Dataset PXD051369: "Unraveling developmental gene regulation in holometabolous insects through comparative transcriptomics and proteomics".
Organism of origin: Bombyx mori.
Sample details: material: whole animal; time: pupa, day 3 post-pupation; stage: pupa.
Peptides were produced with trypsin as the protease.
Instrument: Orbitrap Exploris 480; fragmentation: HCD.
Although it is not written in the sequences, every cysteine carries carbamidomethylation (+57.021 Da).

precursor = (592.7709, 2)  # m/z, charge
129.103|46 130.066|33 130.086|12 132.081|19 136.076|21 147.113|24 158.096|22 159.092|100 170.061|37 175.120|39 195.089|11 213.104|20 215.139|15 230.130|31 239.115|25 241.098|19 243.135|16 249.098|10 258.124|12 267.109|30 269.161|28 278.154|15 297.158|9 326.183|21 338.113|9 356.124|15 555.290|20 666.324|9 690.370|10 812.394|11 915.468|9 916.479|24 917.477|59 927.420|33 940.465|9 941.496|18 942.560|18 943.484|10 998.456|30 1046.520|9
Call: WADEQTQGHI
Conf.: 99%
Modified residues: none; Calculated monoisotopic mass: 1183.5258 Da; Backbone bonds with an ion: 6 of 9; Termini: one end was not made by the enzyme
Ion assignments:
129.103|46(unknown) 130.066|33(unknown) 130.086|12(unknown) 132.081|19(unknown) 136.076|21(unknown) 147.113|24(unknown) 158.096|22(unknown) 159.092|100(imm W) 170.061|37(unknown) 175.120|39(unknown) 195.089|11(unknown) 213.104|20(unknown) 215.139|15(unknown) 230.130|31(a2) 239.115|25(unknown) 241.098|19(unknown) 243.135|16(unknown) 249.098|10(unknown) 258.124|12(b2) 267.109|30(unknown) 269.161|28(y2) 278.154|15(unknown) 297.158|9(unknown) 326.183|21(y3) 338.113|9(unknown) 356.124|15(unknown) 555.290|20(y5) 666.324|9(y6-NH3) 690.370|10(unknown) 812.394|11(y7) 915.468|9(unknown) 916.479|24(unknown) 917.477|59(unknown) 927.420|33(y8) 940.465|9(unknown) 941.496|18(unknown) 942.560|18(unknown) 943.484|10(unknown) 998.456|30(y9) 1046.520|9(unknown)